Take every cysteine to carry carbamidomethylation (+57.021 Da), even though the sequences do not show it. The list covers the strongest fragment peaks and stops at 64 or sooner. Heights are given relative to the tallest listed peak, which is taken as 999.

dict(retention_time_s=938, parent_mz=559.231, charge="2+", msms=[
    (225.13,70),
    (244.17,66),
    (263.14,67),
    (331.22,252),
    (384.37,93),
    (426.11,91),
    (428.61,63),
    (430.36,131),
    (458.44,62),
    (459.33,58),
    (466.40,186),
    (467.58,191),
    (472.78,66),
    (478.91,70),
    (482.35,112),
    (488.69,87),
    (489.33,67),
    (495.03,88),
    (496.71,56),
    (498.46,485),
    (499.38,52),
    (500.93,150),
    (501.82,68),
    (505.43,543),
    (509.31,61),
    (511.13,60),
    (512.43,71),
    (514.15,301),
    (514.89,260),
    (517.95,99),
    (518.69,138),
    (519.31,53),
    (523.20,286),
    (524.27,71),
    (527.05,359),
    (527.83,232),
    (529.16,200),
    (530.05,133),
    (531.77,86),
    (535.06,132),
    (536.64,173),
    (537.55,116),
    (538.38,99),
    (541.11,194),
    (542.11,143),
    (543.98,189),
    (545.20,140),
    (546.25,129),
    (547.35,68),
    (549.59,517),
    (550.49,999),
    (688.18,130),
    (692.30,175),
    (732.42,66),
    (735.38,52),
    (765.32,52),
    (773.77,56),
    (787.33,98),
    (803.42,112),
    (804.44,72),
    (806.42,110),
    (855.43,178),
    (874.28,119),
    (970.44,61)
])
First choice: M(+15.99)DYM(+15.99)DVSPK
Est. probability: 99%
Also possible: none close
Modified residues: oxidation on M1 and oxidation on M4
Formula: C46H72N10O18S2
Monoisotopic mass: 1116.4467 Da
Intensity explained: 24%
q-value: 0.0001
Protein match: DNA-directed RNA polymerase subunit beta (rpoB, Q932F8)
Protein positions: 607-615
Species: Staphylococcus aureus
Measured neutral mass: 1116.447 Da
Order not fixed by the main ion series: M4-D5, P8-K9
Annotated peaks:
244.17: y(2)
263.14: b(2)
331.22: y(3)
426.11: b(3)
430.36: y(4)
550.49: p-H2O 2+
688.18: b(5)
692.30: y(6)
787.33: b(6)
855.43: y(7)
874.28: b(7)
970.44: y(8)

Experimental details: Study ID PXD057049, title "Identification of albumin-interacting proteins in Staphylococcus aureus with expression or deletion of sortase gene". In terms of species, the sample is from Staphylococcus aureus. The sample: genotype: wild type; treatment: albumin bait; extract: albumin pull-down. The protease here was trypsin. Acquired on LTQ Orbitrap Elite with CID. Expect fragment mass errors of up to 0.5 m/z.